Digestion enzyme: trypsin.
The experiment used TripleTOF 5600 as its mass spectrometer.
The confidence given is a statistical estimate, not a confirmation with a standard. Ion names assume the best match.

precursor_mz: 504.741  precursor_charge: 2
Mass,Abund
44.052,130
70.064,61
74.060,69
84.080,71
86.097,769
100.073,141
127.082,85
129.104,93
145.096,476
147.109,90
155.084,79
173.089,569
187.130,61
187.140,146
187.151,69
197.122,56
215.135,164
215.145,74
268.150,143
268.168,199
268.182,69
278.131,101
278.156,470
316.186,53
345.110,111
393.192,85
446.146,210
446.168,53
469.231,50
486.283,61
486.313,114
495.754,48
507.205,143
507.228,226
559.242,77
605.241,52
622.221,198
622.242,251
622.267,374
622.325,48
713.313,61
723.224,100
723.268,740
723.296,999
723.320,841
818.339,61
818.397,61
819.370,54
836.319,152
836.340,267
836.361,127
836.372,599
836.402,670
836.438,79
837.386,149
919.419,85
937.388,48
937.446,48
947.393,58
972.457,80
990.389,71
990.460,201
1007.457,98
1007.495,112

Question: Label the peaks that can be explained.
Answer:
y1 +K: 147.109
y2 +M: 278.156
y3 +D: 393.192
y4 +N: 507.228
y5 +D: 622.242
y6 +T: 723.296
y7 +L: 836.372
y8 +T: 937.446
y8 2+: 469.231
b2 +AT: 173.089
y1-H2O: 129.104
y5-NH3: 605.241
y7-H2O: 818.397
y7-NH3: 819.370
y8-H2O: 919.419
b2-H2O: 155.084
b3-H2O: 268.168
b7-H2O: 713.313
a2: 145.096
int TL: 215.135
int TLT: 316.186
int DND: 345.110
int TDND: 446.146
imm(T): 74.060
imm(K-NH3): 84.080
imm(L/I): 86.097
y7 isotope: 837.386

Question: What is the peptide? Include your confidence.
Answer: ATLTDNDMK
Estimated probability: 0.99

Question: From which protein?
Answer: Phosphoglycerate mutase (Lreu_1837, A5VMK2, Limosilactobacillus reuteri), residues 203 to 211.

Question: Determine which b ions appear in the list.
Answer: b2.

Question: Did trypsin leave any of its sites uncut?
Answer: No missed sites.